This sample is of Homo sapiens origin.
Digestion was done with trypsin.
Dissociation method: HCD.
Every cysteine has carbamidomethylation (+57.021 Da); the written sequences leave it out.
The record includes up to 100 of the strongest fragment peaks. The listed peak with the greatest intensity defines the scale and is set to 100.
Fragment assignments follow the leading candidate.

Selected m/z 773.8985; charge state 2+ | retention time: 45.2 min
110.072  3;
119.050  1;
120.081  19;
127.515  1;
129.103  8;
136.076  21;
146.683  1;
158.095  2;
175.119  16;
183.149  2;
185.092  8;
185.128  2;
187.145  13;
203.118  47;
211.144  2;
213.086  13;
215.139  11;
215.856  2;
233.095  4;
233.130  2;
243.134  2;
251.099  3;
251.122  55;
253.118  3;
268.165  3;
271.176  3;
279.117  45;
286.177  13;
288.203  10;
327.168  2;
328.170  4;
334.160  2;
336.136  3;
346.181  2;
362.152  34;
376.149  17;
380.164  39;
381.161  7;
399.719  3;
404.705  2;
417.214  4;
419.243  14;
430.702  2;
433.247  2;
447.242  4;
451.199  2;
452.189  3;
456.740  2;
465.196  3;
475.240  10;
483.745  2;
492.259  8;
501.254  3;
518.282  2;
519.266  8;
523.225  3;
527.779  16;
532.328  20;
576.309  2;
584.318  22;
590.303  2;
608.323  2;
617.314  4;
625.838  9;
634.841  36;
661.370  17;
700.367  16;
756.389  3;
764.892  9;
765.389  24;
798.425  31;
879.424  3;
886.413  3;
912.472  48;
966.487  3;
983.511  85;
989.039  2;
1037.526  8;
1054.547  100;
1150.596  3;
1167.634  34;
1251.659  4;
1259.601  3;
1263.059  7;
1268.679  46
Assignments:
- 175.119: y1 +R
- 288.203: y2 +L
- 419.243: y3 +M
- 532.328: y4 +L
- 661.370: y5 +E
- 798.425: y6 +H
- 399.719: y6(2+)
- 912.472: y7 +N
- 456.740: y7(2+)
- 983.511: y8 +A
- 492.259: y8(2+)
- 1054.547: y9 +A
- 527.779: y9(2+)
- 1167.634: y10 +L
- 584.318: y10(2+)
- 1268.679: y11 +T
- 634.841: y11(2+)
- 700.367: y12(2+) +M
- 279.117: b2 +FM
- 380.164: b3 +T
- 1259.601: b11
- 158.095: y1-NH3
- 271.176: y2-NH3
- 966.487: y8-NH3
- 483.745: y8-NH3(2+)
- 1037.526: y9-NH3
- 519.266: y9-NH3(2+)
- 1150.596: y10-NH3
- 1251.659: y11-NH3
- 625.838: y11-H2O(2+)
- 362.152: b3-H2O
- 475.240: b4-H2O
- 617.314: b6-H2O
- 251.122: a2
- 764.892: parent-H2O(2+)
- 765.389: parent-NH3(2+)
- 185.128: internal LA
- 187.145: internal TL-CO
- 215.139: internal TL
- 233.095: internal MT
- 243.134: internal EL
- 268.165: internal TLA-H2O
- 286.177: internal TLA
- 328.170: internal MTL-H2O
- 346.181: internal MTL
- 417.214: internal MTLA
- 452.189: internal ANHE
- 110.072: immonium H
- 120.081: immonium F
Peptide call: FMTLAANHELMLR (0.99)
Mods: none | Calculated monoisotopic mass: 1545.7796 Da | Bond coverage: 12 of 12 | Protein's organism: Homo sapiens | Stretches of unproven order: none